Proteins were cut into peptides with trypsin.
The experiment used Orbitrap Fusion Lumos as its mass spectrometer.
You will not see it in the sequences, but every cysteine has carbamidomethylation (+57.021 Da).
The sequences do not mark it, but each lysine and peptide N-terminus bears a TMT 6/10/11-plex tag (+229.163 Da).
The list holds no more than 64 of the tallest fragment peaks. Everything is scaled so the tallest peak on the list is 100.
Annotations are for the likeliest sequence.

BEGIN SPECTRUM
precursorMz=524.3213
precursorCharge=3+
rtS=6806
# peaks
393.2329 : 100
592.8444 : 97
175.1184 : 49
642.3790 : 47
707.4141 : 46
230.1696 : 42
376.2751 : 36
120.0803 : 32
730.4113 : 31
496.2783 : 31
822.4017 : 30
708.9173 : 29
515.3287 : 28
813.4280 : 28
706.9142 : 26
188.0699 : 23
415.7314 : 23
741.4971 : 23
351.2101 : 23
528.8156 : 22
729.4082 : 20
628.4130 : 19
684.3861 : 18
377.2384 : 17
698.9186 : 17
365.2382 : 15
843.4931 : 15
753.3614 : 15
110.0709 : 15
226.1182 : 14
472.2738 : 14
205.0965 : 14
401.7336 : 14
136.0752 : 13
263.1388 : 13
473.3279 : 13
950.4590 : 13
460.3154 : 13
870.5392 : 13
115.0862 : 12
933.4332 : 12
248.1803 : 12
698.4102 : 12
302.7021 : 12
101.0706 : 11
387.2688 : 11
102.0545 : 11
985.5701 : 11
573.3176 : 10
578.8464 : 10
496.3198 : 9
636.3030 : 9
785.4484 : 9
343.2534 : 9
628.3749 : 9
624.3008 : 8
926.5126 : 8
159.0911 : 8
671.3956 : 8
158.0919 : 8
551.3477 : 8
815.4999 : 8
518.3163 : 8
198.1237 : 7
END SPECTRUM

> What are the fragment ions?
175.1184 (y(1)); 387.2688 (y(3)); 515.3287 (y(4)); 628.4130 (y(5)); 741.4971 (y(6)); 870.5392 (y(7)); 985.5701 (y(8)); 343.2534 (b(1)); 351.2101 (b(4)^2+); 415.7314 (b(5)^2+); 472.2738 (b(6)^2+); 528.8156 (b(7)^2+); 592.8444 (b(8)^2+); 642.3790 (b(9)^2+); 698.9186 (b(10)^2+); 158.0919 (y(1)-17); 684.3861 (b(4)-17); 813.4280 (b(5)-17); 926.5126 (b(6)-17); 518.3163 (p-18^3+); 101.0706 (imm Q); 102.0545 (imm E); 230.1696 (whole tag)

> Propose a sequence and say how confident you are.
#1 ISRDELLQVLR 99%

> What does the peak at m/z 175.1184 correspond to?
It is y(1) at m/z 175.1184: the last residue (R), charge 1+.

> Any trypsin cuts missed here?
The chain stayed uncut after R3, which makes 1.

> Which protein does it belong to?
EF-hand domain-containing protein (CHP1, A0ABI7Y289), residues 276 to 286.